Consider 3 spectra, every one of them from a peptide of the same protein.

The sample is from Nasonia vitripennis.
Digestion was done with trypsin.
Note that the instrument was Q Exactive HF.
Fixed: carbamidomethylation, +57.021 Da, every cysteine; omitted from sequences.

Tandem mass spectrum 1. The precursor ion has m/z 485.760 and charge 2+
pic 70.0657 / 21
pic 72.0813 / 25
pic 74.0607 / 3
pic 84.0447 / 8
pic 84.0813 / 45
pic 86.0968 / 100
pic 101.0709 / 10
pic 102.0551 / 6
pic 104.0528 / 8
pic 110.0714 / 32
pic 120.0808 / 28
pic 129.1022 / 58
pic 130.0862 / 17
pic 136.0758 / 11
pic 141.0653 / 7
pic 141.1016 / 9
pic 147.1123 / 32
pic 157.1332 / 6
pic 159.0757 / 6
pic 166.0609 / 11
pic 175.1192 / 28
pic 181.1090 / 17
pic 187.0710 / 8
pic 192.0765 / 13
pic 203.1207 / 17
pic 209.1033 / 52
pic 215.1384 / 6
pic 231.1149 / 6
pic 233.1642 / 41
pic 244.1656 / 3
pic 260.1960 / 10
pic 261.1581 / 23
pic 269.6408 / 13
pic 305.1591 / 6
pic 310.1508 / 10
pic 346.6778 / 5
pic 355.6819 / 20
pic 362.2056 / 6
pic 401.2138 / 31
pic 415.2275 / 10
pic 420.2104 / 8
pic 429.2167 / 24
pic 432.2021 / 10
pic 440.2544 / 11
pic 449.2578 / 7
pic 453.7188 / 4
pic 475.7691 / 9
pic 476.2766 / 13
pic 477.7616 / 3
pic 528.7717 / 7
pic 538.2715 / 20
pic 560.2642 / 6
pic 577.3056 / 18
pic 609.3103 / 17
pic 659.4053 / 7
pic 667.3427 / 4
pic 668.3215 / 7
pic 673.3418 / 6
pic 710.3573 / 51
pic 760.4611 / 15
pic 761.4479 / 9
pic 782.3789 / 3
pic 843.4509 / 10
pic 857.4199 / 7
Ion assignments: 175.1192 [y1], 401.2138 [y3], 538.2715 [y4], 269.6408 [y4^2], 609.3103 [y5], 305.1591 [y5^2], 710.3573 [y6], 355.6819 [y6^2], 857.4199 [y7], 429.2167 [y7^2], 261.1581 [b2], 362.2056 [b3], 346.6778 [y6-H2O^2], 420.2104 [y7-H2O^2], 415.2275 [b4-H2O], 233.1642 [a2], 181.1090 [AH-CO internal], 209.1033 [AH internal], 310.1508 [TAH internal], 70.0657 [imm(P)], 74.0607 [imm(T)], 84.0447 [imm(E-H2O)], 86.0968 [imm(L/I)], 102.0551 [imm(E)], 110.0714 [imm(H)], 120.0808 [imm(F)]
Best candidate: IFTAHPER (high, 99%)

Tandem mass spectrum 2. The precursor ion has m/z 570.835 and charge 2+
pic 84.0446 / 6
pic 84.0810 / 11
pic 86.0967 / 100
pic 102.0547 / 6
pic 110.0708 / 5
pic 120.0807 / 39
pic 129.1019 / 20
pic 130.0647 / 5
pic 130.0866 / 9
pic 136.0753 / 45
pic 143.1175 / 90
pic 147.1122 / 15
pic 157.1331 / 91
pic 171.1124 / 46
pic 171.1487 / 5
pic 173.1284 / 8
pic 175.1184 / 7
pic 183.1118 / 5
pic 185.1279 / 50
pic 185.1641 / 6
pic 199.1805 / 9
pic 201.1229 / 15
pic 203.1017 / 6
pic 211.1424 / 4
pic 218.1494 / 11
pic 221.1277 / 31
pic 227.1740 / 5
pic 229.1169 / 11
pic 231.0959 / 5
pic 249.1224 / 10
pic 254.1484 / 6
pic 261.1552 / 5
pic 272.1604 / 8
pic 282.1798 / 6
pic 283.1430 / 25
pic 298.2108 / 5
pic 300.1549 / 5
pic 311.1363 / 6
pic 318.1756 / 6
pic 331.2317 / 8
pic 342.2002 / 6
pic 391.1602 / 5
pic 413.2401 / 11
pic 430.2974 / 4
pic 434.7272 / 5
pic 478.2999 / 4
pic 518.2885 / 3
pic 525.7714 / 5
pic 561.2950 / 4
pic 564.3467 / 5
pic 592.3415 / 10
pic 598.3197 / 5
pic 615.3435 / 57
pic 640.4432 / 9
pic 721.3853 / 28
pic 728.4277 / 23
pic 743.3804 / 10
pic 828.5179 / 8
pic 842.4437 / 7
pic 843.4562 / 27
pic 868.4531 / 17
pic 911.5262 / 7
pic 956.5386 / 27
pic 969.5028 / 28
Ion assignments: 147.1122 [y1], 261.1552 [y2], 318.1756 [y3], 518.2885 [y5], 615.3435 [y6], 728.4277 [y7], 843.4562 [y8], 956.5386 [y9], 185.1279 [b2], 298.2108 [b3], 413.2401 [b4], 129.1019 [y1-H2O], 130.0866 [y1-NH3], 598.3197 [y6-NH3], 157.1331 [a2], 173.1284 [SL-CO internal], 183.1118 [SL-H2O internal], 199.1805 [IL-CO internal], 201.1229 [SL internal], 211.1424 [LP internal], 227.1740 [IL internal], 229.1169 [LD internal], 342.2002 [ILD internal], 84.0810 [imm(K-NH3)], 86.0967 [imm(L/I)]
Best candidate: AILDLPSLGNK (high, 99%)
Likely co-fragmented peptide: AVTFENFLAK/2 at m/z 570.31, with 171.1124 [b2], 218.1494 [y2], 272.1604 [b3], 331.2317 [y3], 478.2999 [y4], 592.3415 [y5], 721.3853 [y6], 868.4531 [y7], 969.5028 [y8]

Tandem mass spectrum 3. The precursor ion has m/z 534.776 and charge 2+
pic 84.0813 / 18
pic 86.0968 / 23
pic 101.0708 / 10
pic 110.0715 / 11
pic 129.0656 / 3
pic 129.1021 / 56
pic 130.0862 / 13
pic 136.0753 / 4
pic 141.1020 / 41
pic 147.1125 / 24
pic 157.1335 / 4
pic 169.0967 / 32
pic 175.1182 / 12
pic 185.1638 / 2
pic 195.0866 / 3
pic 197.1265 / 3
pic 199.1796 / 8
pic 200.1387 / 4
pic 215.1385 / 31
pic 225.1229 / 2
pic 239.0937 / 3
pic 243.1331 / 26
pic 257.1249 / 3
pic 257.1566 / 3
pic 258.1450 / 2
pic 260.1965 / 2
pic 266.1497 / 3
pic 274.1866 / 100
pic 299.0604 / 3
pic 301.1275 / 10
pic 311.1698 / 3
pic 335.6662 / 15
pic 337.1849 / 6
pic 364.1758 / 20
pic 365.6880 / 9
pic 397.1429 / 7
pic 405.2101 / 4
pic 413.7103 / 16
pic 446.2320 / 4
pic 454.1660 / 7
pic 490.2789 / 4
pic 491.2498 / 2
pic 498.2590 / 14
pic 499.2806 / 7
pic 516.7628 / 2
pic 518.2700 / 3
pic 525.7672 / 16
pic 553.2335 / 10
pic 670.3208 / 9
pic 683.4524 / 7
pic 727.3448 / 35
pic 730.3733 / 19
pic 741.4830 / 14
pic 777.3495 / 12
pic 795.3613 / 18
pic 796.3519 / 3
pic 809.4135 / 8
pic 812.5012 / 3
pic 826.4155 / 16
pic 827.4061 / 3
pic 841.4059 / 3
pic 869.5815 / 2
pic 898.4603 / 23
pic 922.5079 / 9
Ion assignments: 175.1182 [y1], 274.1866 [y2], 446.2320 [y4], 670.3208 [y6], 335.6662 [y6^2], 727.3448 [y7], 364.1758 [y7^2], 826.4155 [y8], 413.7103 [y8^2], 243.1331 [b2], 795.3613 [b8], 257.1566 [y2-NH3], 225.1229 [b2-H2O], 518.2700 [b5-H2O], 777.3495 [b8-H2O], 215.1385 [a2], 525.7672 [prec-H2O^2], 195.0866 [GH internal], 397.1429 [HSGD internal], 86.0968 [imm(L/I)], 110.0715 [imm(H)]
Best candidate: ELVGHSGDVR (high, 99%)
Likely co-fragmented peptide: APPAPAASDAAK/2 at m/z 533.78, with 147.1125 [y1], 169.0967 [b2], 266.1497 [b3], 337.1849 [b4], 730.3733 [y8], 898.4603 [y10]

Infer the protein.
Phospholipase A-2-activating protein (100122476, A0A7M7G7F3).

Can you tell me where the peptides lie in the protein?
ELVGHSGDVR (11-20), IFTAHPER (296-303), AILDLPSLGNK (647-657).

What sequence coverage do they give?
A total of 29 of 766 residues (4%).